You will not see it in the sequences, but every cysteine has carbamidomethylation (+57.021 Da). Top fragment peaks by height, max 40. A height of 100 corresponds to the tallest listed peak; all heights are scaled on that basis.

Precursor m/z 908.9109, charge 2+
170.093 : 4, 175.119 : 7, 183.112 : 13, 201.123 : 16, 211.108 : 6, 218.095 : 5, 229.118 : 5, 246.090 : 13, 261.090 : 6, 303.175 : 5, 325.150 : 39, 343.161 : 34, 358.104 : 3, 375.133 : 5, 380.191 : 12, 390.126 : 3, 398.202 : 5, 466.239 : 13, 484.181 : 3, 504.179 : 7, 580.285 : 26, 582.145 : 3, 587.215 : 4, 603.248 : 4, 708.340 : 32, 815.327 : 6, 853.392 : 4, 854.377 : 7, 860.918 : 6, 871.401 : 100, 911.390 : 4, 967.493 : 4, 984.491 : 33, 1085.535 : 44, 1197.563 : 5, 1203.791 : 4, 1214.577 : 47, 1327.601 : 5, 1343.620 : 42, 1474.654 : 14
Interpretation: EVNMEETIYQNYQR, 99%
Mods: none
Formula: C77H117N21O28S
Explained intensity: 86%
Cleavages seen: 12 of 13
Protein's organism: Homo sapiens
Measured neutral mass: 1815.807 Da
Order taken from the database: E1-V2
Explained peaks: y1 = 175.119, a2 = 201.123, b2-H2O = 211.108, internal NM-CO = 218.095, b2 = 229.118, internal NM = 246.090, internal ME = 261.090, y2 = 303.175, b3-H2O = 325.150, b3 = 343.161, internal NME = 375.133, y3 = 466.239, y4 = 580.285, b5 = 603.248, y5 = 708.340, b7-H2O = 815.327, y6-NH3 = 854.377, y6 = 871.401, y7 = 984.491, y8 = 1085.535, y9-NH3 = 1197.563, y9 = 1214.577, y10 = 1343.620, y11 = 1474.654

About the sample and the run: Sample species: Homo sapiens. Sample conditions: strain: K562; treatment: none (nuclear proteome); extract: nuclear extract, FASP digest; method: label-free, SAX fractionation; fraction: SAX pH 5. Method used for fragmentation: HCD.